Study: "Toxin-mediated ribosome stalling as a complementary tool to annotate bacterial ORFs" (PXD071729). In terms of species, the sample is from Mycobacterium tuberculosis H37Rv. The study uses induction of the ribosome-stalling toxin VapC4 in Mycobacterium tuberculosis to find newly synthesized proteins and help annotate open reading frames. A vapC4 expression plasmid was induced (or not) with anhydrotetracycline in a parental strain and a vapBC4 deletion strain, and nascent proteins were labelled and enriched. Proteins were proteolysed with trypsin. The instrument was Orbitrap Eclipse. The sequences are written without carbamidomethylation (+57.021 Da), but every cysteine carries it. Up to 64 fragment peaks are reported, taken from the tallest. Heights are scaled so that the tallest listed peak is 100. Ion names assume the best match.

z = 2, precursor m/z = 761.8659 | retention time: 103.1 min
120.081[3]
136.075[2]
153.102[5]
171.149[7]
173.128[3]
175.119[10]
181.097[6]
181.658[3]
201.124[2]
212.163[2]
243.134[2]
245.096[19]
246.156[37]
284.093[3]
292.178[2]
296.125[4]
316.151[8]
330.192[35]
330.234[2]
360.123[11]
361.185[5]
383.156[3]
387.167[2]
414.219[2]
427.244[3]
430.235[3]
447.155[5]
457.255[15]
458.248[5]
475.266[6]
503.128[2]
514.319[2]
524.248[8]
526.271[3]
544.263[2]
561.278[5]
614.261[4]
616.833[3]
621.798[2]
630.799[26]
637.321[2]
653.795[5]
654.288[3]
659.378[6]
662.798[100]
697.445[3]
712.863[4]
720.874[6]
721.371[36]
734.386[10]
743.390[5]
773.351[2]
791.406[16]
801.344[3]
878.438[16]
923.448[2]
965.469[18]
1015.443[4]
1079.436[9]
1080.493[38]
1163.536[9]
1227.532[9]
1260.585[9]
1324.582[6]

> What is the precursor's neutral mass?
The neutral mass is 1521.717 Da, from (m/z − 1.00728) × 2.

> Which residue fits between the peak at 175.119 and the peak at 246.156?
Taking the difference yields 71.037, in agreement with alanine (A), residue mass 71.037.

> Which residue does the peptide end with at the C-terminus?
That is arginine (R).

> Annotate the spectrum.
175.119 y1 +R | 246.156 y2 +A | 361.185 y3 +D | 524.248 y4 +Y | 734.386 y6 +PI | 791.406 y7 +G | 878.438 y8 +S | 965.469 y9 +S | 1080.493 y10 +D | 1227.532 y11 +M[Oxidation] | 614.261 y11^2 | 1324.582 y12 +P | 662.798 y12^2 | 1163.536 y11-CH4SO | 1260.585 y12-CH4SO | 630.799 y12-CH4SO^2 | 653.795 y12-H2O^2 | 654.288 y12-NH3^2 | 171.149 a2 | 245.096 internal PM[Oxidation] | 360.123 internal PM[Oxidation]D | 447.155 internal PM[Oxidation]DS | 136.075 Y immonium

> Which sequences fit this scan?
VVPM[Oxidation]DSSGPIYDAR
Conf.: high
Not ruled out: -

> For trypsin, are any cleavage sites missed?
Missed cleavages: none.